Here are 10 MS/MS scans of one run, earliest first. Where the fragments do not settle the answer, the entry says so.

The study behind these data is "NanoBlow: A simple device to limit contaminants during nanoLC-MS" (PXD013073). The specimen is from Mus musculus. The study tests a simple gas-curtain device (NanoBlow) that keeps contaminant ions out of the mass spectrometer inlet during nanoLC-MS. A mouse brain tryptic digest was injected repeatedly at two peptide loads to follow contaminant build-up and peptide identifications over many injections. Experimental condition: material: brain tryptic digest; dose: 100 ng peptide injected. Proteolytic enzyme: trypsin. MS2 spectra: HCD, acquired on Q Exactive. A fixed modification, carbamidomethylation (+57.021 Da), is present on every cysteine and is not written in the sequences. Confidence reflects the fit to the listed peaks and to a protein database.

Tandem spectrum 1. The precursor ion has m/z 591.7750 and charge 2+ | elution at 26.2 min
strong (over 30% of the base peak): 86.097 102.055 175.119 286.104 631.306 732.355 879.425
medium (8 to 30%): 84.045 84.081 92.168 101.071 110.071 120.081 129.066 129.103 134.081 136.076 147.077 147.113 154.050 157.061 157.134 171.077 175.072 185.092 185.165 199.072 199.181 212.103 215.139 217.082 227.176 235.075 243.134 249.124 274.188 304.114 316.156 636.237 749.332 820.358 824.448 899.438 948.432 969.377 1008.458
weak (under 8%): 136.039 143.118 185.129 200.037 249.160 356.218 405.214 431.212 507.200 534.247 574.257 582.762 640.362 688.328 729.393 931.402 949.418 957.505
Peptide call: SSEFTPETER
Assignment confidence: 99%
PTMs: none; Formula: C49H75N13O21
Assignments: 631.306 is y_5, 102.055 is imm E, 286.104 is b_3-H2O, 732.355 is y_6, 879.425 is y_7, 175.119 is y_1, 157.061 is b_2-H2O, 175.072 is b_2, 316.156 is y_5(2+), 304.114 is b_3, 84.045 is imm E-H2O, 147.077 is a_2, 120.081 is imm F, 1008.458 is y_8, 405.214 is y_3, 431.212 is y_7-H2O(2+), 582.762 is p-H2O(2+)

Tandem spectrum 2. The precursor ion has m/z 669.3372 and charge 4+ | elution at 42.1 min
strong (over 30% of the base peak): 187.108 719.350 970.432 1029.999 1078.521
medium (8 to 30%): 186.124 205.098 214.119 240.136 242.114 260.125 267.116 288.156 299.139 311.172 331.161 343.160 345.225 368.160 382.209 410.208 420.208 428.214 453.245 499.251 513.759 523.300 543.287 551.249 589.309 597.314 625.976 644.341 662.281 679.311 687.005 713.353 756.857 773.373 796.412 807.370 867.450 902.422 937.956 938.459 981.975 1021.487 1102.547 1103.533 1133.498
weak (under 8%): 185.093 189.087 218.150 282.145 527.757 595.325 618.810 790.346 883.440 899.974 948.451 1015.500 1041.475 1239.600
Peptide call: unidentified

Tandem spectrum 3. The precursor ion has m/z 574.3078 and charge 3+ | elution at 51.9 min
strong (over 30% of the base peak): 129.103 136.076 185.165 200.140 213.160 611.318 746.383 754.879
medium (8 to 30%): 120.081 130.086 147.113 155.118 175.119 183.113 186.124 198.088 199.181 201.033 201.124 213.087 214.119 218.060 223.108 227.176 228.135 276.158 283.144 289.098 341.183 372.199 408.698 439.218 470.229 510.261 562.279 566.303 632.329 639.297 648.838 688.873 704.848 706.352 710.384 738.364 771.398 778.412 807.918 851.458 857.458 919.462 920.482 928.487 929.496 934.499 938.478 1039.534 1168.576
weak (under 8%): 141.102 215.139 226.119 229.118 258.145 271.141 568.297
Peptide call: VLPDKETSLVEAYEK
Assignment confidence: 99%
PTMs: none; Formula: C77H125N17O27
Assignments: 185.165 is a_2, 754.879 is y_13(2+), 213.160 is b_2, 136.076 is imm Y, 129.103 is y_1-H2O, 738.364 is y_6, 639.297 is y_5, 147.113 is y_1, 510.261 is y_4, 1039.534 is y_9, 470.229 is int PDKE, 920.482 is y_8-H2O, 648.838 is y_11(2+), 341.183 is int PDK, 130.086 is y_1-NH3, 1168.576 is y_10, 439.218 is y_3, 851.458 is y_7, 938.478 is y_8, 706.352 is y_12(2+), 276.158 is y_2, 258.145 is y_2-H2O, 568.297 is p-H2O(3+)

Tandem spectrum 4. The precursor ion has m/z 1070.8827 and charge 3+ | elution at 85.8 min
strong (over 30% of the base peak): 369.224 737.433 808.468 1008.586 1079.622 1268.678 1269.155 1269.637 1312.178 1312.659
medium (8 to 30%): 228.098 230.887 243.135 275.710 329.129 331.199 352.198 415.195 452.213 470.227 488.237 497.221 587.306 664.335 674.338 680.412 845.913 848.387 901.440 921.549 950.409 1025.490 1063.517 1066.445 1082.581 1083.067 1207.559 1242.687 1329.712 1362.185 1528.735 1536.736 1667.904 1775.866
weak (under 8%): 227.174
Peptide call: ELSSAVSPPN(+0.98)LHSDTPTFSYASLAGPTIPPR
Assignment confidence: 75%
Assignments: 369.224 is y_3, 737.433 is y_7, 1269.155 is y_24(2+), 808.468 is y_8, 1312.659 is y_25(2+), 1008.586 is y_10, 1079.622 is y_11, 680.412 is y_6, 470.227 is b_5-H2O, 488.237 is b_5, 352.198 is y_3-NH3, 1242.687 is y_12, 921.549 is y_9, 1329.712 is y_13, 1536.736 is b_15, 1362.185 is y_26(2+), 587.306 is b_6, 674.338 is b_7, 243.135 is b_2

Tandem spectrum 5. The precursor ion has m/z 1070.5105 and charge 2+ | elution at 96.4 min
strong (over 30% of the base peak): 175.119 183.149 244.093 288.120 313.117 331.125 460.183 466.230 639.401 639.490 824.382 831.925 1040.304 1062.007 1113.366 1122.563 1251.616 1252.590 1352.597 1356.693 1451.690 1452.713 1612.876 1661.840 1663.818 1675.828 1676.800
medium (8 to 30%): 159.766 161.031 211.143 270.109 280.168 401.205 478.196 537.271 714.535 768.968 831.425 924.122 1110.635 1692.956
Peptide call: QDSFPISLEQAVTDAAMTSK picked at isotope +1
Assignment confidence: 90%
PTMs: none; Formula: C91H147N23O34S
Assignments: 1661.840 is y_16, 331.125 is b_3, 824.382 is y_8, 288.120 is int TDA, 244.093 is b_2, 313.117 is b_3-H2O, 831.925 is y_16(2+) M+1, 466.230 is y_4, 460.183 is b_4-H2O, 270.109 is int TDA-H2O, 831.425 is y_16(2+), 478.196 is b_4, 537.271 is y_5

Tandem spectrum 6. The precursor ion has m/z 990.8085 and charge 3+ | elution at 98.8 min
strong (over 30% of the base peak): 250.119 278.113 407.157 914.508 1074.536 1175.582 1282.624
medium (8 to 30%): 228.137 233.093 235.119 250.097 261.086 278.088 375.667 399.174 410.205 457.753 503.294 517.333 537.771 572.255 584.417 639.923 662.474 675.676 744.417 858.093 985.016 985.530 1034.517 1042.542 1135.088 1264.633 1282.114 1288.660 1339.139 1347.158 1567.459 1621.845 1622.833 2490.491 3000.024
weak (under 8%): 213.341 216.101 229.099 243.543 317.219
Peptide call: NYEFM(+15.99)WN(+0.98)PHLGYILTCPSNLGTGLR
Assignment confidence: 55%
Could also be: NYEFMW(+15.99)N(+0.98)PHLGYILTCPSNLGTGLR (15%); NYEFM(+15.99)WNPHLGYILTCPSNLGTGLR picked at isotope +1 (15%)
Assignments (top candidate): 914.508 is y_9, 250.119 is a_2, 407.157 is b_3, 278.113 is b_2, 1175.582 is y_11, 1282.624 is y_22(2+), 1074.536 is y_10, 1288.660 is y_12, 985.016 is y_18(2+), 1347.158 is y_23(2+), 457.753 is y_9(2+), 1621.845 is y_15, 503.294 is y_5, 1042.542 is y_19(2+), 235.119 is int PH, 537.771 is y_10(2+), 261.086 is b_2-NH3

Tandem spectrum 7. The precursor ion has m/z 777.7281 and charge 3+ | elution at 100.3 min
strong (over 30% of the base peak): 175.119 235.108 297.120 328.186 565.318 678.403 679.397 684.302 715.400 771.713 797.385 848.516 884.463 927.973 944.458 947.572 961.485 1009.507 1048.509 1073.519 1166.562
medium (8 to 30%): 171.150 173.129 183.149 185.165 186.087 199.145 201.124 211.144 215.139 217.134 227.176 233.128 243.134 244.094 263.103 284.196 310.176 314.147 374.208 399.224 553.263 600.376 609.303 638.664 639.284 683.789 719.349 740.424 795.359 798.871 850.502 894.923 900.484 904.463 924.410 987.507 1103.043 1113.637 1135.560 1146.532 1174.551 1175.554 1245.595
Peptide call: QGQYSPMAIEEQVAVIYAGVR with a sodium ion in place of a proton (+21.982 Da); the site is not settled
Assignment confidence: 40%
Assignments: 848.516 is y_8, 771.713 is p-H2O(3+), 678.403 is y_6, 884.463 is y_16(2+), 565.318 is y_5, 297.120 is b_3-NH3, 1009.507 is y_18(2+), 1073.519 is y_19(2+), 175.119 is y_1, 927.973 is y_17(2+), 947.572 is y_9, 284.196 is int AVI, 186.087 is b_2, 314.147 is b_3

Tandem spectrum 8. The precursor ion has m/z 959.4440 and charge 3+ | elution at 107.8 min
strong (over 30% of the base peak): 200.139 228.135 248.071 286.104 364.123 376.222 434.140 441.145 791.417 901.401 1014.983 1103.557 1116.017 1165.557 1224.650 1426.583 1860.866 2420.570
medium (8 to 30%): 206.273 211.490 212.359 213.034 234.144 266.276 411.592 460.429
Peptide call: none found

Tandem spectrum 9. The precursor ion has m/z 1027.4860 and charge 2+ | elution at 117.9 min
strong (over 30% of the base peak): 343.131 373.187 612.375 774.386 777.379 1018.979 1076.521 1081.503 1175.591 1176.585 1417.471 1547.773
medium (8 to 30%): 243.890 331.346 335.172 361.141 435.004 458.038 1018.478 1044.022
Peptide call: no peptide assigned

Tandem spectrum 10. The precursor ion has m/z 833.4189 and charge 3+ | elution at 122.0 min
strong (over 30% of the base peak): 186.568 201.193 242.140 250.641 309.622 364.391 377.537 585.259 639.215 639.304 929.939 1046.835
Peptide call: unidentified